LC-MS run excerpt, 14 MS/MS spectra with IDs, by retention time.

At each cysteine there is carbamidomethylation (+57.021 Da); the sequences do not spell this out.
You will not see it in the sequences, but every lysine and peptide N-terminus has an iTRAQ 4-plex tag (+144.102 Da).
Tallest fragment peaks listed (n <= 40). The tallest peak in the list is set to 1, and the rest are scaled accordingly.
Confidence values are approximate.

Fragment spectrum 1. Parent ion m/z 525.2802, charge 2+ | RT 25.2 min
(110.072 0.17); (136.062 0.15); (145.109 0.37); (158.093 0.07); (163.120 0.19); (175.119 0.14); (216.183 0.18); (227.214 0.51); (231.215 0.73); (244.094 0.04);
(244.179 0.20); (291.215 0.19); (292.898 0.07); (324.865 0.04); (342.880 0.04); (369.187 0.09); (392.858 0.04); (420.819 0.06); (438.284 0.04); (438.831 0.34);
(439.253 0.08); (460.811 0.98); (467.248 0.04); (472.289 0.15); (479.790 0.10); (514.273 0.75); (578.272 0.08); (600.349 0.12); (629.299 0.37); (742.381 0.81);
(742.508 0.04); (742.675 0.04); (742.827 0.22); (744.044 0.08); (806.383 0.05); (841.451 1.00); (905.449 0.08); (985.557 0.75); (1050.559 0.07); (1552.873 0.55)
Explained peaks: 145.109 [whole tag]; 158.093 [y(1)-NH3]; 175.119 [y(1)]; 216.183 [a(1)]; 244.179 [b(1)]; 472.289 [b(3)]; 514.273 [y(6)-CH4SO]; 578.272 [y(6)]; 600.349 [b(5)]; 629.299 [y(7)-CH4SO]; 742.381 [y(8)-CH4SO]; 806.383 [y(8)]
Candidates, best first:
#1 VIDGAAGM[Oxidation]R	0.90

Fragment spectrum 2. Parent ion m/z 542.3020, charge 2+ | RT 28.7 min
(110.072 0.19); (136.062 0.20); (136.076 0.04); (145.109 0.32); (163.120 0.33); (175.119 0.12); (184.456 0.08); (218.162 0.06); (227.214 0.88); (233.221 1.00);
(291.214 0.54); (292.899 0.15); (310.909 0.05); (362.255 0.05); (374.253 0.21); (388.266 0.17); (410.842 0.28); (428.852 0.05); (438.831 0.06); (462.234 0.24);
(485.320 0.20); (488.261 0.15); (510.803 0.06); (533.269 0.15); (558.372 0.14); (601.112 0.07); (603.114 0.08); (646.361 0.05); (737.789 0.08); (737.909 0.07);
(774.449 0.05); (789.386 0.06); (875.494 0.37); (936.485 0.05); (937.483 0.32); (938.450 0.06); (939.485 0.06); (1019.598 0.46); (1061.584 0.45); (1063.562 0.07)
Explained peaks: 145.109 [whole tag]; 218.162 [a(1)]; 291.214 [y(1)]; 374.253 [y(2)-CH4SO]; 462.234 [b(3)]; 533.269 [b(4)]; 558.372 [y(4)-CH4SO]; 646.361 [b(5)]; 774.449 [y(6)-CH4SO]
Candidates, best first:
#1 TTDALM[Oxidation]K	0.90

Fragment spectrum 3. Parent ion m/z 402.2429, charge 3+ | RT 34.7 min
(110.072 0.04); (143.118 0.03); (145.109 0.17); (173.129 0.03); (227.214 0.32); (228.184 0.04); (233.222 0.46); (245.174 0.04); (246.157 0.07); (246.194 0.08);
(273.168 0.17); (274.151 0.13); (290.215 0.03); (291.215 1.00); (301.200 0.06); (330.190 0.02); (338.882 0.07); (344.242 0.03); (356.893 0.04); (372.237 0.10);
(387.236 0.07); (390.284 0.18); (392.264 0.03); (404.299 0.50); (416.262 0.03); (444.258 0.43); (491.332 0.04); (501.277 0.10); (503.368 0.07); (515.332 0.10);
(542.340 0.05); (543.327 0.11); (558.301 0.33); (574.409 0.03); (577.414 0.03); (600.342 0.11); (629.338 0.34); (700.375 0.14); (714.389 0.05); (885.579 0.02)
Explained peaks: 145.109 [whole tag]; 246.157 [a(1)]; 274.151 [b(1)]; 291.215 [y(1)]; 387.236 [b(2)]; 390.284 [y(2)]; 416.262 [a(3)]; 444.258 [b(3)]; 491.332 [y(3)]; 515.332 [a(4)]; 543.327 [b(4)]; 600.342 [b(5)]; 714.389 [b(6)]
Candidates, best first:
#1 ELGVGNTVK	0.99
Probably mixed in: QVEGAAVLK, 3+, precursor 401.58. Ions: 372.237 [b(2)]; 404.299 [y(2)]; 501.277 [b(3)]; 503.368 [y(3)]; 558.301 [b(4)]; 574.409 [y(4)]; 629.338 [b(5)]; 700.375 [b(6)]

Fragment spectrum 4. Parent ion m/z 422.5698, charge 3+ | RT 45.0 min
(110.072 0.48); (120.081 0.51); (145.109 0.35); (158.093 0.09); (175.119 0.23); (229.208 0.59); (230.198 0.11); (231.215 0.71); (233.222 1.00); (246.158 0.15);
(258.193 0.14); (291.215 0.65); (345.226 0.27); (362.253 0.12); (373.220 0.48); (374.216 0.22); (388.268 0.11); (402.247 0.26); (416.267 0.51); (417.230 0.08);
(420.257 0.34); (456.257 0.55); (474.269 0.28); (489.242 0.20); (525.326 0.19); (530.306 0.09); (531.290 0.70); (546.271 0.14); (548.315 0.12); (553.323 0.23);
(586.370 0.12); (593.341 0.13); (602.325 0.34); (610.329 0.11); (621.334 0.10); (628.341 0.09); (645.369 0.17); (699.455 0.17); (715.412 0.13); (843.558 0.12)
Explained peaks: 120.081 [imm(F)]; 145.109 [whole tag]; 230.198 [a(1)]; 258.193 [b(1)]; 291.215 [y(1)]; 345.226 [a(2)]; 373.220 [b(2)]; 402.247 [y(2)-H2O]; 420.257 [y(2)]; 456.257 [b(3)-H2O]; 474.269 [b(3)]; 530.306 [y(3)-H2O]; 531.290 [y(3)-NH3]; 548.315 [y(3)]; 593.341 [a(4)]; 621.334 [b(4)]; 628.341 [y(4)-NH3]; 645.369 [y(4)]
Candidates, best first:
#1 LDTFPQEK	0.99
Probably mixed in: TVAHLLDQAR, 3+, precursor 423.25. Ions: 175.119 [y(1)]; 246.158 [y(2)]; 374.216 [y(3)]; 489.242 [y(4)]; 553.323 [b(4)]; 602.325 [y(5)]; 715.412 [y(6)]

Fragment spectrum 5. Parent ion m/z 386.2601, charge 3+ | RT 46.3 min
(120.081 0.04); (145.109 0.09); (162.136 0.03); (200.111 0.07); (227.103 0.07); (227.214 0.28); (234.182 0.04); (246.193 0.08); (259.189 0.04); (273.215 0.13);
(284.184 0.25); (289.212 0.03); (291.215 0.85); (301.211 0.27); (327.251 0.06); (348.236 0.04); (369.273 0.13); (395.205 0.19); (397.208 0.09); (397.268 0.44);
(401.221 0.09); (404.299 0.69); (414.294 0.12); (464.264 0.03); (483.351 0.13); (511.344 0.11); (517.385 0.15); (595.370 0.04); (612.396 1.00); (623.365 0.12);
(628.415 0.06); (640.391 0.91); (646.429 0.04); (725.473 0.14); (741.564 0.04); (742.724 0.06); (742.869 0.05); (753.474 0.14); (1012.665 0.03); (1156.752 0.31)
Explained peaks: 145.109 [whole tag]; 227.103 [int(PE)]; 273.215 [a(1)]; 291.215 [y(1)]; 301.211 [b(1)]; 397.268 [b(2)-NH3]; 404.299 [y(2)]; 414.294 [b(2)]; 483.351 [a(3)]; 511.344 [b(3)]; 517.385 [y(3)]; 612.396 [a(4)]; 623.365 [b(4)-NH3]; 628.415 [y(4)-H2O]; 640.391 [b(4)]; 646.429 [y(4)]; 725.473 [y(5)-H2O]; 753.474 [b(5)]
Candidates, best first:
#1 RIPELLK	0.99

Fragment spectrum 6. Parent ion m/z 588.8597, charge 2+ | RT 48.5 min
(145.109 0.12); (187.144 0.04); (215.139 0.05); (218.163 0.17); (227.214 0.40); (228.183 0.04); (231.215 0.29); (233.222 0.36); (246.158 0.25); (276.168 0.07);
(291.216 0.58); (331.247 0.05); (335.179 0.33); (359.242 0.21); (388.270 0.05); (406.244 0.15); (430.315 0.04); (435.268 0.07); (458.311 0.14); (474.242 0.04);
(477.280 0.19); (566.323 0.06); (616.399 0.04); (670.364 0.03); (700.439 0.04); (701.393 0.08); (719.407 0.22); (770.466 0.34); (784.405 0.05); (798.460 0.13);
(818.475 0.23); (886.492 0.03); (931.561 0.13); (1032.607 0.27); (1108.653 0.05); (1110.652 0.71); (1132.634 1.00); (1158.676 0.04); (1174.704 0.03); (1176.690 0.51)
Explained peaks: 145.109 [whole tag]; 218.163 [a(1)]; 246.158 [b(1)]; 291.216 [y(1)]; 331.247 [a(2)]; 359.242 [b(2)]; 406.244 [y(2)]; 430.315 [a(3)]; 458.311 [b(3)]; 477.280 [y(3)]; 700.439 [b(5)]; 701.393 [y(5)-H2O]; 719.407 [y(5)]; 818.475 [y(6)]; 931.561 [y(7)]
Candidates, best first:
#1 TIVELADK	0.99

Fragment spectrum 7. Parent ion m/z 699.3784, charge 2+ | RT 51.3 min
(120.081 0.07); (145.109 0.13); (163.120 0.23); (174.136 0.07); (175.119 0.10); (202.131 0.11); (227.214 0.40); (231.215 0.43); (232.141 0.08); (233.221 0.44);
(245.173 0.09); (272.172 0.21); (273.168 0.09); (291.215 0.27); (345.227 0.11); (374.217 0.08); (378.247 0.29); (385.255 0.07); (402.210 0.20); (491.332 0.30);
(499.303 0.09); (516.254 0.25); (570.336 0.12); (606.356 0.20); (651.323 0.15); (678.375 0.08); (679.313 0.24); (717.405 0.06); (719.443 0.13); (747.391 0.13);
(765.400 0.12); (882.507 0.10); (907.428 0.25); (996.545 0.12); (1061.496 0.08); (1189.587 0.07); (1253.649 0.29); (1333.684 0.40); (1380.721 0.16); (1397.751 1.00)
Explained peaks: 145.109 [whole tag]; 174.136 [a(1)]; 202.131 [b(1)]; 245.173 [a(2)]; 273.168 [b(2)]; 291.215 [y(1)]; 374.217 [a(3)]; 378.247 [y(2)]; 402.210 [b(3)]; 491.332 [y(3)]; 516.254 [b(4)]; 606.356 [y(4)]; 651.323 [a(5)]; 679.313 [b(5)]; 719.443 [y(5)]; 882.507 [y(6)]; 907.428 [b(7)]; 996.545 [y(7)]; 1397.751 [precursor]
Candidates, best first:
#1 GAENYIDLSK	0.99

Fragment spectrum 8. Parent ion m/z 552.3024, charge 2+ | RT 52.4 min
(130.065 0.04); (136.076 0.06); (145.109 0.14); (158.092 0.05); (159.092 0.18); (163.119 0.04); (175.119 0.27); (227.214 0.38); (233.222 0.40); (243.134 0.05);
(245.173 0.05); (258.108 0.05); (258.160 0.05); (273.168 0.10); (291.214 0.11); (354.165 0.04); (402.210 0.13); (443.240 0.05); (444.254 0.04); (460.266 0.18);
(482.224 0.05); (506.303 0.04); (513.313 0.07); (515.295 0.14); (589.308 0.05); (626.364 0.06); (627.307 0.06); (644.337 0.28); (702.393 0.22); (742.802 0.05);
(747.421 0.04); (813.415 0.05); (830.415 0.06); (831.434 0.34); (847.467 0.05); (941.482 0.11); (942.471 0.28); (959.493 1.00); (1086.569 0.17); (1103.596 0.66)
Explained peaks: 145.109 [whole tag]; 158.092 [y(1)-NH3]; 159.092 [imm(W)]; 175.119 [y(1)]; 245.173 [a(1)]; 273.168 [b(1)]; 402.210 [b(2)]; 443.240 [y(3)-NH3]; 460.266 [y(3)]; 515.295 [b(3)]; 589.308 [y(4)]; 627.307 [b(4)-NH3]; 644.337 [b(4)]; 702.393 [y(5)]; 830.415 [b(5)]; 831.434 [y(6)]; 1103.596 [precursor]
Candidates, best first:
#1 QELEWVR	0.99

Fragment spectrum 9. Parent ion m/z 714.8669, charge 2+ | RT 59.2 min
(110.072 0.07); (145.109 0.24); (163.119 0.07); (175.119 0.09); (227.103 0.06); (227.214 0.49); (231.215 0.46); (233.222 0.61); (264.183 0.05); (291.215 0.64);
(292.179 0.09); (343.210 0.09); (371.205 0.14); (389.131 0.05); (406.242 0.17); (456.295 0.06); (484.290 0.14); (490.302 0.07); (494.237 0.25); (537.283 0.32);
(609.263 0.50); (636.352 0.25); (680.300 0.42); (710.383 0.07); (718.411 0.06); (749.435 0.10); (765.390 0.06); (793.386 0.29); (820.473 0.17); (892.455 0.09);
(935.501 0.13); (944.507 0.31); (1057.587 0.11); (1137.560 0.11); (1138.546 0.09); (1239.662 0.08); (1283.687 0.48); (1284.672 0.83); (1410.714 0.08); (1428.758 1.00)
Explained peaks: 145.109 [whole tag]; 264.183 [a(1)]; 291.215 [y(1)]; 292.179 [b(1)]; 389.131 [int(SDDA)]; 406.242 [y(2)]; 494.237 [b(3)]; 537.283 [y(3)]; 609.263 [b(4)]; 636.352 [y(4)]; 680.300 [b(5)]; 749.435 [y(5)]; 765.390 [a(6)]; 793.386 [b(6)]; 820.473 [y(6)]; 892.455 [b(7)]; 935.501 [y(7)]; 1137.560 [y(9)]
Candidates, best first:
#1 FSDDALVMDK	0.99
Probably mixed in: PELPEVETTLR, 2+, precursor 714.40. Ions: 175.119 [y(1)]; 371.205 [b(2)]; 484.290 [b(3)]; 490.302 [y(4)]; 710.383 [b(5)]; 718.411 [y(6)]; 944.507 [y(8)]; 1057.587 [y(9)]

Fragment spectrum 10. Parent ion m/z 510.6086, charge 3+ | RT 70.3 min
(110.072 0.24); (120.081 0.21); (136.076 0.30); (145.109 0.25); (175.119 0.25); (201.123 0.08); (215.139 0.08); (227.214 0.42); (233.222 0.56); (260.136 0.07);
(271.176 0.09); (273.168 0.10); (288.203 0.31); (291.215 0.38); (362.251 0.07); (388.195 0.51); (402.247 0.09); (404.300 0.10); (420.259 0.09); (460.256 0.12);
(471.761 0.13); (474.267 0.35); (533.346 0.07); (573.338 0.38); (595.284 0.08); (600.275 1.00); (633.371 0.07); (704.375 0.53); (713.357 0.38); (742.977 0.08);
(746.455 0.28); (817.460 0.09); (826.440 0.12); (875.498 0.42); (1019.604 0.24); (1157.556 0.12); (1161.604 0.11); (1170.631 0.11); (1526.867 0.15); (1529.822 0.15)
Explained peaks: 145.109 [whole tag]; 175.119 [y(1)]; 271.176 [y(2)-NH3]; 273.168 [b(1)]; 288.203 [y(2)]; 388.195 [b(2)]; 474.267 [y(4)]; 573.338 [y(5)]; 600.275 [b(4)]; 704.375 [y(6)]; 713.357 [b(5)]; 817.460 [y(7)]; 826.440 [b(6)]
Candidates, best first:
#1 QDPDIIMVGEIR	0.99

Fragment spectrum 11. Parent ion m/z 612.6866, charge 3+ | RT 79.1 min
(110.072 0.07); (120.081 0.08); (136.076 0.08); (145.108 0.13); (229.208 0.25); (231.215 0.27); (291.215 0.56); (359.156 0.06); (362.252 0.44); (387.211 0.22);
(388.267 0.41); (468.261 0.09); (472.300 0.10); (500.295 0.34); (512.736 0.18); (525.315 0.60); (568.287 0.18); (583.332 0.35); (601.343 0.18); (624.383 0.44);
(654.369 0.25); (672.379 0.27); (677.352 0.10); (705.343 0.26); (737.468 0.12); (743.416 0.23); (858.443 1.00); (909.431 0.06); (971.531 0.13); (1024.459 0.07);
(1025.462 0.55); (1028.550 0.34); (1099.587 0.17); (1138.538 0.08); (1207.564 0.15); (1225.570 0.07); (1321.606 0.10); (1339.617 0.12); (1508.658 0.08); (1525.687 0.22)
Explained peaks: 136.076 [imm(Y)]; 145.108 [whole tag]; 291.215 [y(1)]; 359.156 [int(TAAD)]; 362.252 [y(2)]; 387.211 [b(3)]; 472.300 [a(4)]; 500.295 [b(4)]; 525.315 [y(3)]; 583.332 [b(5)-H2O]; 601.343 [b(5)]; 624.383 [y(4)]; 654.369 [b(6)-H2O]; 672.379 [b(6)]; 737.468 [y(5)]; 743.416 [b(7)]; 858.443 [b(8)]; 971.531 [b(9)]; 1028.550 [b(10)]; 1099.587 [b(11)]
Candidates, best first:
#1 NAGITAADLGAIVYAK	0.99

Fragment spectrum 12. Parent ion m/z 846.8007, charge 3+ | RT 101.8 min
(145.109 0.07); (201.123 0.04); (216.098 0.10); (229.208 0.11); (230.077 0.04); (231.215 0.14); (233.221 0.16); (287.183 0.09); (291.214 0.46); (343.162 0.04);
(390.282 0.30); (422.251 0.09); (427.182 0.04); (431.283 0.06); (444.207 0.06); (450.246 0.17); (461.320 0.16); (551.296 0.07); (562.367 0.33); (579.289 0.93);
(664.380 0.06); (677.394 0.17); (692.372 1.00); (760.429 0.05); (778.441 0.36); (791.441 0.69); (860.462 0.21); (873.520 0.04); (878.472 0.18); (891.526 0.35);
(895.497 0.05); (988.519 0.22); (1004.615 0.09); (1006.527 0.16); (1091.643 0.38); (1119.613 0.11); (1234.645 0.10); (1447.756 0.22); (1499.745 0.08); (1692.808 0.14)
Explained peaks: 145.109 [whole tag]; 201.123 [int(SI)]; 216.098 [int(SQ)]; 230.077 [int(DN)]; 287.183 [b(2)]; 291.214 [y(1)]; 343.162 [int(LDN)]; 390.282 [y(2)]; 422.251 [a(3)]; 444.207 [int(SQLD)]; 450.246 [b(3)]; 461.320 [y(3)]; 551.296 [a(4)]; 562.367 [y(4)]; 579.289 [b(4)]; 664.380 [a(5)]; 677.394 [y(5)]; 692.372 [b(5)]; 760.429 [y(6)-H2O]; 778.441 [y(6)]; 791.441 [b(6)]; 860.462 [b(7)-H2O]; 873.520 [y(7)-H2O]; 878.472 [b(7)]; 891.526 [y(7)]; 988.519 [b(8)-H2O]; 1004.615 [y(8)]; 1006.527 [b(8)]; 1091.643 [y(9)]; 1119.613 [b(9)]; 1234.645 [b(10)]; 1447.756 [b(12)]
Candidates, best first:
#1 AAYEIVSQLDNVSILTDTAVK	0.99

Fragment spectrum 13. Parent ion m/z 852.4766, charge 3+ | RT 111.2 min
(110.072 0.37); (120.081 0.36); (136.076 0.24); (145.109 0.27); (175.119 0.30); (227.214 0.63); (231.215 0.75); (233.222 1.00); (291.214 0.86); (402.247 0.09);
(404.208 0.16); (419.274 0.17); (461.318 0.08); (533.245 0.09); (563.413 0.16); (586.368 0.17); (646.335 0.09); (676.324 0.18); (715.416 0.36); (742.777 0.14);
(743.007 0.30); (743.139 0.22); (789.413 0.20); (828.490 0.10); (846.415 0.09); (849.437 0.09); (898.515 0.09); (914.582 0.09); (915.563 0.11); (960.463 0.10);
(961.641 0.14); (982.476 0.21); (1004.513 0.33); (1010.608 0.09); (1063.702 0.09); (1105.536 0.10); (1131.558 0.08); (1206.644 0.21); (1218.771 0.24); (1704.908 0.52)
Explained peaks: 110.072 [imm(H)]; 145.109 [whole tag]; 291.214 [y(1)]; 402.247 [y(2)-NH3]; 419.274 [y(2)]; 586.368 [b(4)]; 715.416 [b(5)]; 828.490 [b(6)]; 898.515 [b(7)-NH3]; 1010.608 [b(8)-H2O]; 1206.644 [y(9)]
Candidates, best first:
#1 NTLLEISIAHLDTELSEIQK	0.90

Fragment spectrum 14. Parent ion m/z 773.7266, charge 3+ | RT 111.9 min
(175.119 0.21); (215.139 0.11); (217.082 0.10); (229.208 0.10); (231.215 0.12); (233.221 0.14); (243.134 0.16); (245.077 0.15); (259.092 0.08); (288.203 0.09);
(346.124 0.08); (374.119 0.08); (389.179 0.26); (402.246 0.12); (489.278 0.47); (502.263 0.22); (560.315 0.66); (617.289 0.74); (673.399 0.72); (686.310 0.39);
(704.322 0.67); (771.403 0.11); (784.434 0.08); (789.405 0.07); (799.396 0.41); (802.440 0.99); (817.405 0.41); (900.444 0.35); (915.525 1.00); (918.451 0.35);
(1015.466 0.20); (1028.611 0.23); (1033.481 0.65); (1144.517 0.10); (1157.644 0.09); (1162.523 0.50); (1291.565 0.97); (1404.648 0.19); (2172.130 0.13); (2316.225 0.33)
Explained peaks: 175.119 [y(1)]; 215.139 [int(LT)]; 217.082 [int(TD)]; 243.134 [int(EI)]; 245.077 [int(DE)]; 259.092 [int(EE)]; 288.203 [y(2)]; 346.124 [int(TDE)]; 374.119 [int(DEE)]; 389.179 [b(2)]; 402.246 [y(3)]; 489.278 [y(4)]; 502.263 [b(3)]; 560.315 [y(5)]; 617.289 [b(4)]; 673.399 [y(6)]; 686.310 [b(5)-H2O]; 704.322 [b(5)]; 784.434 [y(7)-H2O]; 799.396 [b(6)-H2O]; 802.440 [y(7)]; 817.405 [b(6)]; 900.444 [b(7)-H2O]; 915.525 [y(8)]; 918.451 [b(7)]; 1015.466 [b(8)-H2O]; 1028.611 [y(9)]; 1033.481 [b(8)]; 1144.517 [b(9)-H2O]; 1157.644 [y(10)]; 1162.523 [b(9)]; 1291.565 [b(10)]; 1404.648 [b(11)]
Candidates, best first:
#1 EDLDSLTDEEIIELASNLR	0.99

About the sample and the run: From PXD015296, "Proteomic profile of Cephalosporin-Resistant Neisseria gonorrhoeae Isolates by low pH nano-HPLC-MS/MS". The biological source of the sample is Neisseria gonorrhoeae. The study compares the whole-cell proteomes of three extended-spectrum cephalosporin-resistant Neisseria gonorrhoeae clinical isolates with the susceptible reference strain ATCC 49226 to explore resistance mechanisms. All four strains were labelled with iTRAQ 4plex, mixed, and fractionated by high-pH reversed-phase chromatography before low-pH nano-LC-MS/MS. For digestion, trypsin was used. The mass spectrometer was Q Exactive.